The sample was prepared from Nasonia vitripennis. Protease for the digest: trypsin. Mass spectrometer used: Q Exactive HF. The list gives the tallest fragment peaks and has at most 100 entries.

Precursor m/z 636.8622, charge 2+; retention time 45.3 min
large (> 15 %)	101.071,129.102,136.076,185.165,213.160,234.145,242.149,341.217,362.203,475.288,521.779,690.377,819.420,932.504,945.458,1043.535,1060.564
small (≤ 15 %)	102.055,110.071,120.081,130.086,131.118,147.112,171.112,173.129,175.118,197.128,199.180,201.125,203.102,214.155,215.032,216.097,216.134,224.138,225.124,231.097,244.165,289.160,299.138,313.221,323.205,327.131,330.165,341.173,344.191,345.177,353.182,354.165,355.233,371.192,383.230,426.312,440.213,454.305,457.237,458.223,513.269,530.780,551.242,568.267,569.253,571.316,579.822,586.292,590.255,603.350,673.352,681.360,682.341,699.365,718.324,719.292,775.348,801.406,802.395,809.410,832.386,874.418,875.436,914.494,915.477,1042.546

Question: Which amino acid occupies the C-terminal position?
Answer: Residue: lysine (K).

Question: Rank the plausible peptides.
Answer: VLQLESQIQSK
P(correct): 0.99

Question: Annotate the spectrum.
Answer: immonium Q = 101.071, immonium E = 102.055, y1-H2O = 129.102, y1-NH3 = 130.086, y1 = 147.112, a2 = 185.165, b2 = 213.160, internal LQ-CO = 214.155, internal SQ = 216.097, y2-H2O = 216.134, y2 = 234.145, internal LQ = 242.149, a3 = 313.221, b3-H2O = 323.205, internal LES = 330.165, b3 = 341.217, y3-H2O = 344.191, y3-NH3 = 345.177, internal QLE-H2O = 353.182, internal LQL = 355.233, y3 = 362.203, internal QLE = 371.192, b4 = 454.305, internal SQIQ = 457.237, internal QLES = 458.223, y4 = 475.288, y9-H2O^2+ = 521.779, y9^2+ = 530.780, y5 = 603.350, y6-NH3 = 673.352, y6 = 690.377, y7-H2O = 801.406, y7-NH3 = 802.395, y7 = 819.420, y8-H2O = 914.494, y8-NH3 = 915.477, y8 = 932.504, y9-H2O = 1042.546, y9-NH3 = 1043.535, y9 = 1060.564

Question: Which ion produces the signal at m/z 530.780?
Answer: The peak at m/z 530.780 is the ion y9^2+, which here means the last 9 residues (QLESQIQSK), charge 2+.

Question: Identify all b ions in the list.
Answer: b2, b3 and b4.

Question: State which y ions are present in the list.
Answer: y1, y2, y3, y4, y5, y6, y7, y8 and y9.

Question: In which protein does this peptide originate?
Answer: Uncharacterized protein (A0A7M7QHS0), residues 238 to 248 (not unique: other genes encoding it, 6).